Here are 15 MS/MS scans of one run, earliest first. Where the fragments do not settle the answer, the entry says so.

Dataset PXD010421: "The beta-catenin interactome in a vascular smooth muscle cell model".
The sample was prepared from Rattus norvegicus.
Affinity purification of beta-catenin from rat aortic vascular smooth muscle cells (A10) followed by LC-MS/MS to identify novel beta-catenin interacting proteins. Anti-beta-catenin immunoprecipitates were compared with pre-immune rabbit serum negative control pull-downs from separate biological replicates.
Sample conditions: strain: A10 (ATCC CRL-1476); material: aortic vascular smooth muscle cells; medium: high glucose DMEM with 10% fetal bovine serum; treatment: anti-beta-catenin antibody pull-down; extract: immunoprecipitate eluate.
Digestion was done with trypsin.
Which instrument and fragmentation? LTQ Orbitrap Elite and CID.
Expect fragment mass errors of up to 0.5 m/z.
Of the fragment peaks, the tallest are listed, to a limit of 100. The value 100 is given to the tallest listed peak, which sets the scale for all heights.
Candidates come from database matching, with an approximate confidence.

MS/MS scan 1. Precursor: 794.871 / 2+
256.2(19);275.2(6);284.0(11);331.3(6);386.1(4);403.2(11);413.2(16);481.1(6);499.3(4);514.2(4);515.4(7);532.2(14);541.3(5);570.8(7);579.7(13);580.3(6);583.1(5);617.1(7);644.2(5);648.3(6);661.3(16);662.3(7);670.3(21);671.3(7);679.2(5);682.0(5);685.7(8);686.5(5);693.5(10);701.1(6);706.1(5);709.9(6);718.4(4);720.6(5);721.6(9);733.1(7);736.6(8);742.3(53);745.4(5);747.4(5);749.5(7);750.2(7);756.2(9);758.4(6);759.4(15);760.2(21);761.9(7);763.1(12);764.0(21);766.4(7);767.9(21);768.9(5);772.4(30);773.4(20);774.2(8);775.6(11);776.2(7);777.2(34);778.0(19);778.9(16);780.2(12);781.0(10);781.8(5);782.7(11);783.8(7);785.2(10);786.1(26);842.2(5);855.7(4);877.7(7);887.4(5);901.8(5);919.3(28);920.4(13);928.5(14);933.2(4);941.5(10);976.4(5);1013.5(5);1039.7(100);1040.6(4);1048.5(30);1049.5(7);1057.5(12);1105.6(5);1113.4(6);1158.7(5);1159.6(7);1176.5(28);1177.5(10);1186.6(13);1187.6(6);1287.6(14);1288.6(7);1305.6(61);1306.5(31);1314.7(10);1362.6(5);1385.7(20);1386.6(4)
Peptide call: (cam)-ILEQEEEEEQAGK
Chance of being right: 0.90
Next best: none close
Observed mass: 1587.727 Da
Assigned peaks:
1305.6,y11
1306.5,y11 isotope
1048.5,y9
772.4,y7-H2O
919.3,y8
1176.5,y10
786.1,p-H2O^2+
670.3,b5
1385.7,b11
256.2,a2
661.3,y6
413.2,b3
928.5,b7
1287.6,y11-H2O
532.2,y5
920.4,y8 isotope
1186.6,b9
1057.5,b8
403.2,y4
1177.5,y10 isotope
1314.7,b10
662.3,y6 isotope
1049.5,y9 isotope
671.3,b5 isotope
1159.6,y10-NH3
331.3,y6^2+
709.9,y12^2+
1187.6,b9 isotope
275.2,y3
541.3,b4
1386.6,b11 isotope
386.1,y4-NH3
514.2,y5-H2O

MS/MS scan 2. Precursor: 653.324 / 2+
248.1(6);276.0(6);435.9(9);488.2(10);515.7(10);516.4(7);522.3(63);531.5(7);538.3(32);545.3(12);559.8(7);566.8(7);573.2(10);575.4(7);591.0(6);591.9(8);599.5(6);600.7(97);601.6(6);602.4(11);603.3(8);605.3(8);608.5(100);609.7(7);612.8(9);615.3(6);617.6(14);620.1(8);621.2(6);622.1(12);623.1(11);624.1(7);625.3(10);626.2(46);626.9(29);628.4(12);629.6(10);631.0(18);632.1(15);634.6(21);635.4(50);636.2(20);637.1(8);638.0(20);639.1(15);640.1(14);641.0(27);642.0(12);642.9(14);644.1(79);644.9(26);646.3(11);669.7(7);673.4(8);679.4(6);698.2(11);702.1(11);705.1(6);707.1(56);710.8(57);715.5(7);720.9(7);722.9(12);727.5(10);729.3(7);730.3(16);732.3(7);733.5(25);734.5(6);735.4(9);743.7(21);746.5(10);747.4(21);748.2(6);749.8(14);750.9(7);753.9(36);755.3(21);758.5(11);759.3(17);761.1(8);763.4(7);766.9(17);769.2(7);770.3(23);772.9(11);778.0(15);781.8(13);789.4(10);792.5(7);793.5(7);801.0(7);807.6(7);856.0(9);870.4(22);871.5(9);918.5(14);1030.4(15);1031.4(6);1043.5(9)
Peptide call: (cam)-FAC(cam)HSASLTVR
Chance of being right: 0.35
Next best: none of these (confidence 0.65)
Observed mass: 1304.633 Da
Assigned peaks:
644.1,p-H2O^2+
733.5,y7
870.4,y8
1030.4,y9
545.3,a4
646.3,y6
573.2,b4
488.2,y4
871.5,y8 isotope
435.9,y8^2+ or b3
575.4,y5
715.5,y7-H2O
734.5,y7 isotope
276.0,b2
248.1,a2
1031.4,y9 isotope

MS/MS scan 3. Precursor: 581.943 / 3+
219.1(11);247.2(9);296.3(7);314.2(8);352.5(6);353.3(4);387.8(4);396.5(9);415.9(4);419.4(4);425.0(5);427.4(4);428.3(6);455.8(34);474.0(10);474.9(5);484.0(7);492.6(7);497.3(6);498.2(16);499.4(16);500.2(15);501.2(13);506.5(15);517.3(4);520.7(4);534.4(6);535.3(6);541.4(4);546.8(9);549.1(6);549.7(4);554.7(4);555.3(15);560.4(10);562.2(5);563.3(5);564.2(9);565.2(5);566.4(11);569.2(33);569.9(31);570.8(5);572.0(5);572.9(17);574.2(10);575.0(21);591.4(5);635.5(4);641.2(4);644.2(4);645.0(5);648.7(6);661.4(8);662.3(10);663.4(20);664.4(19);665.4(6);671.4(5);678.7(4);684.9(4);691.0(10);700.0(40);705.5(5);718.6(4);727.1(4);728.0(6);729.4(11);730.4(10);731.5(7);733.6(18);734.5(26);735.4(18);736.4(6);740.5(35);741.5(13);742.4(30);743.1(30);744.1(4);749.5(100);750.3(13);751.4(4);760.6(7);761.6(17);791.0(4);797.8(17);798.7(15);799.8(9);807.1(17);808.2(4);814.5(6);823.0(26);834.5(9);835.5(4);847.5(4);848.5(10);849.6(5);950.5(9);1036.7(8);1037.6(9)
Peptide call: VFVGGLSPDTSEEQIK, carrying a calcium ion in place of two protons (+37.947 Da) at an undetermined site
Chance of being right: 0.90
Next best: none close
Observed mass: 1742.807 Da
Assigned peaks:
749.5,y14^2+
700.0,y13^2+
740.5,y14-H2O^2+
455.8,b9^2+
743.1,b14^2+
823.0,y15^2+
499.4,y4-H2O
555.3,b6-H2O
506.5,b10^2+
219.1,a2
247.2,b2
834.5,y7
671.4,y12^2+
517.3,y4
835.5,y7 isotope

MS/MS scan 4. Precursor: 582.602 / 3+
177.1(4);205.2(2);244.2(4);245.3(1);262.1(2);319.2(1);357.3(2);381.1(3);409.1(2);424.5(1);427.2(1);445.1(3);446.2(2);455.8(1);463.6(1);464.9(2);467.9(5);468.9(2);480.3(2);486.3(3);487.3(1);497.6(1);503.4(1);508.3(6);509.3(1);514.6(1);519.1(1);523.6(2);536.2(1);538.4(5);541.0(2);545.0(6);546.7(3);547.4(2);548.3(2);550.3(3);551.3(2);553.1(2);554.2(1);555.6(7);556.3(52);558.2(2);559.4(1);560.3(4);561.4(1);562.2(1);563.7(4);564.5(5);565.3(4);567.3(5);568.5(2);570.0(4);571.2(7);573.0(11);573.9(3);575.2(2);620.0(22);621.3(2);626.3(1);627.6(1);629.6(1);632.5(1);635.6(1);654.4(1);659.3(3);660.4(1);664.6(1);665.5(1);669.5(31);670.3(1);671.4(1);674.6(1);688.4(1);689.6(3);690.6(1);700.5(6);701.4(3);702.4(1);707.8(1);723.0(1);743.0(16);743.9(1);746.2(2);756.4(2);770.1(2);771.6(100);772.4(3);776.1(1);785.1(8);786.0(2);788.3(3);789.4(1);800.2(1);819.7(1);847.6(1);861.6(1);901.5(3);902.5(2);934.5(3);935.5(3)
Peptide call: GFGFVYFQSH(cam)DAADK
Chance of being right: 0.45
Next best: GFGFVYFQSHDAAD(cam)K (confidence 0.15); GFGFVYFQSHD(cam)AADK (confidence 0.10); none of these (confidence 0.30)
The site of the modification is ambiguous.
Observed mass: 1744.784 Da
Assigned peaks for the first candidate:
771.6,y13^2+
669.5,y11^2+
620.0,y10^2+
743.0,y12^2+ or b13^2+
508.3,b5
538.4,y9^2+
177.1,a2
205.2,b2
409.1,b4
509.3,b5 isotope

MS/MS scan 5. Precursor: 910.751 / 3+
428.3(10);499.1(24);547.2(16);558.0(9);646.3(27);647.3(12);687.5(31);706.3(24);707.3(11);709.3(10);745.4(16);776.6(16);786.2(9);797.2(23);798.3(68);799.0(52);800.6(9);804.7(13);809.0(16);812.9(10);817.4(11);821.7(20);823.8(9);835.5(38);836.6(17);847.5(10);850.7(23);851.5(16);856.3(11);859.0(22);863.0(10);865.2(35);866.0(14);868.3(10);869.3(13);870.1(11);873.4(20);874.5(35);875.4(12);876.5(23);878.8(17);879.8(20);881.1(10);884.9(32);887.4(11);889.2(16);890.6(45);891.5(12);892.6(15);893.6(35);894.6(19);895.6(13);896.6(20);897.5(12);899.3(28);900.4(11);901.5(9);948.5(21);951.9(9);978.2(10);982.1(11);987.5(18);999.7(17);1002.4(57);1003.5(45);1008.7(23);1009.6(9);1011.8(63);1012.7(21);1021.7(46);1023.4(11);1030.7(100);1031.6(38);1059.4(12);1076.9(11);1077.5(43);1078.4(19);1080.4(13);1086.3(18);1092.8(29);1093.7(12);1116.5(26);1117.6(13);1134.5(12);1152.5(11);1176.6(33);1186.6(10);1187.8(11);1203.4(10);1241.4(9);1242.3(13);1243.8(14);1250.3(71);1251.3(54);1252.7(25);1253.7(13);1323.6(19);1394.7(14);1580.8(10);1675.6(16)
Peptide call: LLDSLEPPGEPGPSTSIPENDTVDGR with a calcium ion in place of two protons (+37.947 Da) (unlocalised)
Chance of being right: 0.40
Next best: none of these (confidence 0.60)
Observed mass: 2729.231 Da
Assigned peaks:
1030.7,y20^2+
1250.3,b24^2+
1002.4,y9
1003.5,y9 isotope
865.2,b17^2+
1092.8,b21^2+
1252.7,y24^2+
821.7,y16^2+
547.2,y5
982.1,y19^2+
887.4,y8-H2O
978.2,b19^2+
847.5,b8-H2O
1186.6,b11

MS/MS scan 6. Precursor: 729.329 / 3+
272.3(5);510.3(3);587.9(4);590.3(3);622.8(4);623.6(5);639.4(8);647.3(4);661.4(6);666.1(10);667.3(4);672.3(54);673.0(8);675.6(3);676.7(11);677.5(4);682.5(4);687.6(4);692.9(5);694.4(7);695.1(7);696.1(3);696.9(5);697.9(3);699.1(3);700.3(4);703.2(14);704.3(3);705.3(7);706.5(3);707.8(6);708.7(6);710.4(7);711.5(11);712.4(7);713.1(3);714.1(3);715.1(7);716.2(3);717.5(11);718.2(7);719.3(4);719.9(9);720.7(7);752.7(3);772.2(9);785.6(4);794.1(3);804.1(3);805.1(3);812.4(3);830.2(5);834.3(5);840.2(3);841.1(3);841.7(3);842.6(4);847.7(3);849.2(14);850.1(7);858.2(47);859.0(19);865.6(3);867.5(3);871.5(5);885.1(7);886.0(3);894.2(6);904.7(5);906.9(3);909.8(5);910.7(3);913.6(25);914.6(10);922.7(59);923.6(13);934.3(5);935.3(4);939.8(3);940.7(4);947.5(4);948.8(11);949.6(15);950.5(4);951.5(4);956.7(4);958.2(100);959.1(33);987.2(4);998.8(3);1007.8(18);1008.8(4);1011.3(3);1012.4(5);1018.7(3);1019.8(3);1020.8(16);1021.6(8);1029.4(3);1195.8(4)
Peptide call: GDVAEGDLIEHFSQFGAVEK plus a calcium ion in place of two protons (+37.947 Da), site not determined
Chance of being right: 0.90
Next best: none close
Observed mass: 2184.965 Da
Assigned peaks:
958.2,y17^2+
922.7,y16^2+
672.3,y18^3+
858.2,y15^2+
913.6,y16-H2O^2+
1007.8,y18^2+
1020.8,b19^2+
849.2,y15-H2O^2+
948.8,y17-H2O^2+
772.2,y13^2+
639.4,y17^3+
272.3,b3

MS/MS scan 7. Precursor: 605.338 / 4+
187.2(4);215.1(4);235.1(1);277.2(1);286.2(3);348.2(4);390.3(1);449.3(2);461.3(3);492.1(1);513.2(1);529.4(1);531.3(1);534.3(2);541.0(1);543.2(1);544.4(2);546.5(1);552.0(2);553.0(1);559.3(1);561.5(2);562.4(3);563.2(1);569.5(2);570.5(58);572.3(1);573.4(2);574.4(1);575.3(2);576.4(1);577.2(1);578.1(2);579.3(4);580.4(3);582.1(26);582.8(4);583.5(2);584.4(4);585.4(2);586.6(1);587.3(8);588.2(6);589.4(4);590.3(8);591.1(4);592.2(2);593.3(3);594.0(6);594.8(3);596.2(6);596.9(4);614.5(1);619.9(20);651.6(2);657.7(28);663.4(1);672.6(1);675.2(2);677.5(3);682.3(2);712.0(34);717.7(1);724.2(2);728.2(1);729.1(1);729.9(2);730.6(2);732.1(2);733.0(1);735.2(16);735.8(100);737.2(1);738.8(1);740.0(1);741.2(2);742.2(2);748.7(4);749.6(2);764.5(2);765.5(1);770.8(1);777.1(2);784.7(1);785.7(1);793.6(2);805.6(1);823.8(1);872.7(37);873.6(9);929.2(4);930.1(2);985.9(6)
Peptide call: TLAYLLPAIVH(cam)INHQPYLER
Chance of being right: 0.45
Next best: TLAYLLPAIVHINH(cam)QPYLER (confidence 0.25); none of these (confidence 0.30)
The site of the modification is ambiguous.
Observed mass: 2417.323 Da
Assigned peaks for the first candidate:
735.8,y18^3+
872.7,y14^2+
712.0,y17^3+
657.7,y16^3+
582.1,y14^3+
619.9,y15^3+
187.2,a2
215.1,b2
929.2,y15^2+
677.5,y5

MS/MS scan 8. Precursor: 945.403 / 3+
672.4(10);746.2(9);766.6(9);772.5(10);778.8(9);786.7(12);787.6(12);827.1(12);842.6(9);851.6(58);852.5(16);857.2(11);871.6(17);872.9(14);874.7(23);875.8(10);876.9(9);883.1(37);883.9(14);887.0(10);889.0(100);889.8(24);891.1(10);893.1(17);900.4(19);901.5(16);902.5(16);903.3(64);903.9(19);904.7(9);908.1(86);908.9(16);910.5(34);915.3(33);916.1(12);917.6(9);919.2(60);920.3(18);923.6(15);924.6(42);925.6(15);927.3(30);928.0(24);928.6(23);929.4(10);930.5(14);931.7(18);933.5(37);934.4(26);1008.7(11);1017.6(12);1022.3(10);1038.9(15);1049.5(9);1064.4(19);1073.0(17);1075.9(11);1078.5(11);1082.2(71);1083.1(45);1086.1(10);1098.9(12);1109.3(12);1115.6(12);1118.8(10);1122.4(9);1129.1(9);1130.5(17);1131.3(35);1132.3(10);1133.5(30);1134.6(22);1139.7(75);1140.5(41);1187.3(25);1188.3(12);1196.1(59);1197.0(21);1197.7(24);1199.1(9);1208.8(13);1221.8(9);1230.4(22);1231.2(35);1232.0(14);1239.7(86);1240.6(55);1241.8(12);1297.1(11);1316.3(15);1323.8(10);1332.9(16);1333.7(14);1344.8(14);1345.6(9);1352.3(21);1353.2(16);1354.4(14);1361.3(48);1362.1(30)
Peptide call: IGWSLDSC(cam)STQLGEEPFSYGYGGTGK and a calcium ion in place of two protons (+37.947 Da), position not fixed by the fragments
Chance of being right: 0.40
Next best: none of these (confidence 0.60)
Observed mass: 2833.187 Da
Assigned peaks:
1239.7,y23^2+
1139.7,y21^2+
1082.2,y20^2+
919.2,b8
1196.1,y22^2+
851.6,b15^2+
1361.3,y25^2+
915.3,y17^2+
1133.5,y11
1134.6,y11 isotope
920.3,b8 isotope
786.7,b14^2+

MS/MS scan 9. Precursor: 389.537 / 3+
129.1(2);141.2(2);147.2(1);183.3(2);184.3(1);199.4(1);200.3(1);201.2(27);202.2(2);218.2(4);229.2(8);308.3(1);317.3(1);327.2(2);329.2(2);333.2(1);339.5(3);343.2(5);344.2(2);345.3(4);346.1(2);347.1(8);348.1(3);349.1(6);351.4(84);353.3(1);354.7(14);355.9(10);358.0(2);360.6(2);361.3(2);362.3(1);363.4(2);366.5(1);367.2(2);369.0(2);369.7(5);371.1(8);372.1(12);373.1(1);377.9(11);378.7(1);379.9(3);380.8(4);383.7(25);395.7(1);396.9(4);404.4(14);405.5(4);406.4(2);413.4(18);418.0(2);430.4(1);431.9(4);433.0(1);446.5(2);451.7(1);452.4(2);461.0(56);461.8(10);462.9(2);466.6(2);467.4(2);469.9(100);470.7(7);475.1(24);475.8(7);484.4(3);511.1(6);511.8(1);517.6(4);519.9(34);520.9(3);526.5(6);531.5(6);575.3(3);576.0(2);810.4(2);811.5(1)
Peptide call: DLLDLLVEAK and a calcium ion in place of two protons (+37.947 Da), position not fixed by the fragments
Chance of being right: 0.90
Next best: none close
Observed mass: 1165.589 Da
Assigned peaks:
469.9,y8^2+
461.0,y8-H2O^2+
201.2,a2 or y2-NH3
383.7,p-H2O^3+
475.1,b8^2+
413.4,y7^2+
404.4,y7-H2O^2+
347.1,y6-H2O^2+ or y6-NH3^2+
229.2,b2
526.5,y9^2+
218.2,y2
484.4,y4
367.2,y3-H2O

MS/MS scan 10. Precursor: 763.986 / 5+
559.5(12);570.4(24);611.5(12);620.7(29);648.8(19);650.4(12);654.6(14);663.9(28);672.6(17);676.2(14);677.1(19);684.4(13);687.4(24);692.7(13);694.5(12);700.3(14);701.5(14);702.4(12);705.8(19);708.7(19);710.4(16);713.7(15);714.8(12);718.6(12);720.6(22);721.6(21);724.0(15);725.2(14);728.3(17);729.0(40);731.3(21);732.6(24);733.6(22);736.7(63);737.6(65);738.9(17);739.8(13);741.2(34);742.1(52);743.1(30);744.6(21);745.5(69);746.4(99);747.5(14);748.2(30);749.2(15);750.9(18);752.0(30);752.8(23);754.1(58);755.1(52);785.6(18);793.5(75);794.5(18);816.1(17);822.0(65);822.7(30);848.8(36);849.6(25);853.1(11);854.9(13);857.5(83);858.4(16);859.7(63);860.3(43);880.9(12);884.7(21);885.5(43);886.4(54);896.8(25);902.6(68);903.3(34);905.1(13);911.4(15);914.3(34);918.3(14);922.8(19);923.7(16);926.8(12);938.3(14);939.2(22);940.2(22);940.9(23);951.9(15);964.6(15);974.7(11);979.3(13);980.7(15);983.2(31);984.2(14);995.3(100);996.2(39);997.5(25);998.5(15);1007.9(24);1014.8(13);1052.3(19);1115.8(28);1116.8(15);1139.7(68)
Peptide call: DYIHIN(deam)IGALELSANHNILQIVDVC(cam)HDVEKDEK
Chance of being right: 0.30
Next best: DYIHINIGALELSAN(deam)HNILQIVDVC(cam)HDVEKDEK (confidence 0.25); DYIHINIGALELSANHN(deam)ILQIVDVC(cam)HDVEKDEK (confidence 0.20); none of these (confidence 0.25)
The site of the modification is ambiguous.
Observed mass: 3814.894 Da
Assigned peaks for the first candidate:
995.3,b18^2+
902.6,y23^3+
822.0,y21^3+
859.7,y22^3+
939.2,b17^2+
1052.3,b19^2+

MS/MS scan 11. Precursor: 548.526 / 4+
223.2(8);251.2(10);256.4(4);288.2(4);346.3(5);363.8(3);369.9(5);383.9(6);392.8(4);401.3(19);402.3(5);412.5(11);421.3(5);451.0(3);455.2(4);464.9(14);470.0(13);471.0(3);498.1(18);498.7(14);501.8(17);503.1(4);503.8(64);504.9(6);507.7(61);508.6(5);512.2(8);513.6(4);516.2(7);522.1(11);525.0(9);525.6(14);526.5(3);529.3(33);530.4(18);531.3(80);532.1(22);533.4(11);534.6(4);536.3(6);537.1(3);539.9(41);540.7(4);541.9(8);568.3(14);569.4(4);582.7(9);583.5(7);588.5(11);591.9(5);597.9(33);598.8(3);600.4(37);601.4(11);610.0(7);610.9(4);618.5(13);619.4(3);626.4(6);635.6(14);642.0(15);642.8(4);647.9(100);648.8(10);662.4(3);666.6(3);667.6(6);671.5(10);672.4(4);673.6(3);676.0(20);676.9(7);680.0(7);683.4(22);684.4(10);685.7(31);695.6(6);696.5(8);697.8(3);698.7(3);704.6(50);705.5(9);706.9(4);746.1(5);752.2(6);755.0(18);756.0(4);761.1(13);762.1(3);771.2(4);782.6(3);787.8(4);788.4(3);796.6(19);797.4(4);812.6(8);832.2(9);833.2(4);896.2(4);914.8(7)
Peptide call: HILGFDTGDAVLNEAAQILR and a calcium ion in place of two protons (+37.947 Da), position not fixed by the fragments
Chance of being right: 0.90
Next best: none close
Observed mass: 2190.075 Da
Assigned peaks:
704.6,y13^2+
600.4,y5
529.3,y4
683.4,b6
676.0,y12^2+
401.3,y3
796.6,b15^2+
755.0,y14^2+
568.3,b5
761.1,b14^2+
618.5,y11^2+
533.4,y9^2+
601.4,y5 isotope
671.5,y6
684.4,b6 isotope
251.2,b2
582.7,y10^2+
832.2,b16^2+
812.6,y15^2+
421.3,b4
402.3,y3 isotope
569.4,b5 isotope
288.2,y2
672.4,y6 isotope

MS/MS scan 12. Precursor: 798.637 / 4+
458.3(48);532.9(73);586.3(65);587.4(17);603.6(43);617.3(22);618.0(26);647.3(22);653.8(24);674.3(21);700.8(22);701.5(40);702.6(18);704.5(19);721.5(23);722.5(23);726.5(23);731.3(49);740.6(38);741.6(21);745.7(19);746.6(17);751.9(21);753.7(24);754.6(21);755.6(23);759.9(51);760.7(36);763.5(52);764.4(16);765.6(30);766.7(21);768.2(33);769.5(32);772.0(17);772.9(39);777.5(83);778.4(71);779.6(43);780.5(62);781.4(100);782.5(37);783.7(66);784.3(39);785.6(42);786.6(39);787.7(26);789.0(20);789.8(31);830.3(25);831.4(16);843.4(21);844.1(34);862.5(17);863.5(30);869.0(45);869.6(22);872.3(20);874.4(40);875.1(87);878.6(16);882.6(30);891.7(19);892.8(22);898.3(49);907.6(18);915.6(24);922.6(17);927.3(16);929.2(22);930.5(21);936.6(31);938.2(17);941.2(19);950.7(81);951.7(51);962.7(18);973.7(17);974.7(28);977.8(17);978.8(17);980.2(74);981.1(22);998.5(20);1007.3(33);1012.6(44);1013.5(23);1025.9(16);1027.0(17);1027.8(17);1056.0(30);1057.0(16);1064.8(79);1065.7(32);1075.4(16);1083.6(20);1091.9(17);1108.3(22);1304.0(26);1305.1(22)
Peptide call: unassigned
Observed mass: 3190.519 Da

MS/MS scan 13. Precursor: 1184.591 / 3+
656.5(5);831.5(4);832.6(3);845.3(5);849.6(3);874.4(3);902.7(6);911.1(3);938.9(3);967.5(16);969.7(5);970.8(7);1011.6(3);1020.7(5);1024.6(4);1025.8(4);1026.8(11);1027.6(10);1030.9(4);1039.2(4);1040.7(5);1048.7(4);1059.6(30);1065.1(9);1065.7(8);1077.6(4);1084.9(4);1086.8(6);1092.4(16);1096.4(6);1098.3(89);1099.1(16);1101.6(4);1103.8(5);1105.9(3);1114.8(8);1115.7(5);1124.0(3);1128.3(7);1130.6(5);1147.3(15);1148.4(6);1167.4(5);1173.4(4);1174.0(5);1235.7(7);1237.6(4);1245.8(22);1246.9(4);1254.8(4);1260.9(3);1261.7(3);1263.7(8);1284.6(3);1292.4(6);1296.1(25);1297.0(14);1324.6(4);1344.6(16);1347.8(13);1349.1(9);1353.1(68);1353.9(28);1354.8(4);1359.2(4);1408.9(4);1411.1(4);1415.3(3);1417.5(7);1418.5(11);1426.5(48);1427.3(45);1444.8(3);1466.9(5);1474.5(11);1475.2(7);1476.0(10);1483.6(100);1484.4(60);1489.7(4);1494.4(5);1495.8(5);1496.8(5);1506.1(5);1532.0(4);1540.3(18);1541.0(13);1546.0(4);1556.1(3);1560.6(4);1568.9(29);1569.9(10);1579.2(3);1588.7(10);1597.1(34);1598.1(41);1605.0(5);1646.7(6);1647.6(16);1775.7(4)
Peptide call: LFVGGLNFNTDEQALEDH(cam)FSSFGPISEVVVVK
Chance of being right: 0.50
Next best: LFVGGLNFNTD(cam)EQALEDHFSSFGPISEVVVVK (confidence 0.10); LFVGGLNFNTDEQALED(cam)HFSSFGPISEVVVVK (confidence 0.05); none of these (confidence 0.35)
The site of the modification is ambiguous.
Observed mass: 3550.751 Da
Assigned peaks for the first candidate:
1483.6,y26^2+
1098.3,y30^3+
1353.1,y24^2+
1426.5,y25^2+
1597.1,y29^2+
1296.1,y23^2+
1347.8,y13
1026.8,y10
1474.5,y26-H2O^2+
1065.1,y29^3+
1263.7,b22^2+
969.7,y9
1489.7,b14-NH3
1260.9,y12

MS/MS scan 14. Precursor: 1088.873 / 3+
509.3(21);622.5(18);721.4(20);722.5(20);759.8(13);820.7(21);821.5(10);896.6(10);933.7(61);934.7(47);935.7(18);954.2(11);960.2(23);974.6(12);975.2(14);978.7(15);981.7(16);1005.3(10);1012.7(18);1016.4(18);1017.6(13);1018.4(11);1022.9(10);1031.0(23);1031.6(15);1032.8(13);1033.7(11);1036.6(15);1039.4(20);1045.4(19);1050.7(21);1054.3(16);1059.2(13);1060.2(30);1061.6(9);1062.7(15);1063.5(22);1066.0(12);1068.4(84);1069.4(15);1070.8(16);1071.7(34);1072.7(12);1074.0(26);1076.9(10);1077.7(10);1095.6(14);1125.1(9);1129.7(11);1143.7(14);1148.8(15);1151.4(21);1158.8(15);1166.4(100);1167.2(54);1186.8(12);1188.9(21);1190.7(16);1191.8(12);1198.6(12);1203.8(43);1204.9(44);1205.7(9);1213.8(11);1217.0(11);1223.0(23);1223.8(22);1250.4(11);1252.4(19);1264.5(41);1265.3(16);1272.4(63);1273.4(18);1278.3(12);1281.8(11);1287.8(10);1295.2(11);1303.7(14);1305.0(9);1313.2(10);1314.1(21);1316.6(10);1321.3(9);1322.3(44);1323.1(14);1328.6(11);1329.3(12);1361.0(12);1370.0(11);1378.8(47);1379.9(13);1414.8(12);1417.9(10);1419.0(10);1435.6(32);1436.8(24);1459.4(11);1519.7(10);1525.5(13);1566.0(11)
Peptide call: SEDIYEIIGHEGADSETDVGN(deam)VIVVLNTFK
Chance of being right: 0.55
Next best: SEDIYEIIGHEGADSETDVGNVIVVLNTFK at M+1 (confidence 0.35)
The extra dalton could be deamidation or an isotope peak.
Observed mass: 3263.597 Da
Assigned peaks for the first candidate:
1166.4,b22^2+
933.7,y8
1378.8,b26^2+
1322.3,b25^2+
1204.9,y11
1435.6,b27^2+
1031.0,b19^2+
509.3,y4
820.7,y7
721.4,y6
622.5,y5
1303.7,y12
1414.8,b13
1186.8,y11-H2O
1329.3,y25^2+
1129.7,y10-H2O or a10
1419.0,y13
821.5,y7 isotope

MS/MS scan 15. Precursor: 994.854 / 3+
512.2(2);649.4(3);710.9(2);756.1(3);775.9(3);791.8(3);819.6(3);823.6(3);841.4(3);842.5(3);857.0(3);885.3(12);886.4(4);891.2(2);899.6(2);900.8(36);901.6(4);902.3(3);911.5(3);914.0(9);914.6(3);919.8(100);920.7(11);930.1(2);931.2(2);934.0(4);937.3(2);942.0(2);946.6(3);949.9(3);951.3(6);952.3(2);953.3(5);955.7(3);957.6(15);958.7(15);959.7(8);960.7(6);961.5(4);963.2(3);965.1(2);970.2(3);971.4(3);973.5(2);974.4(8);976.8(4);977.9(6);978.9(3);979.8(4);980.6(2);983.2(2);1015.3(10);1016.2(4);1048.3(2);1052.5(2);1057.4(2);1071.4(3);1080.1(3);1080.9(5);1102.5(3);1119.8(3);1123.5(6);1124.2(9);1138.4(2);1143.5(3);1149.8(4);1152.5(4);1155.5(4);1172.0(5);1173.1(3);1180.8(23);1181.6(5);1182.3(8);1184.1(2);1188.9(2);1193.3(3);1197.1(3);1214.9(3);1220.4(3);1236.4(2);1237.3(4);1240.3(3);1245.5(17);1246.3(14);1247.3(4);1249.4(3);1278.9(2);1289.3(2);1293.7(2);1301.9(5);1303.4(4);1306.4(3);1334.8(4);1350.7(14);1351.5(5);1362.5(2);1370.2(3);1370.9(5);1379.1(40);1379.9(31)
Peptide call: IIGPLEDSELFNQDDFH(cam)LLENIILK
Chance of being right: 0.70
Next best: none of these (confidence 0.30)
Observed mass: 2981.540 Da
Assigned peaks:
919.8,y23^3+
1379.1,y23^2+
900.8,y22^3+
1180.8,y19^2+
1245.5,y20^2+
958.7,y15^2+
957.6,y24^3+
885.3,y14^2+
1015.3,y16^2+
1149.8,y9
842.5,y7
955.7,y8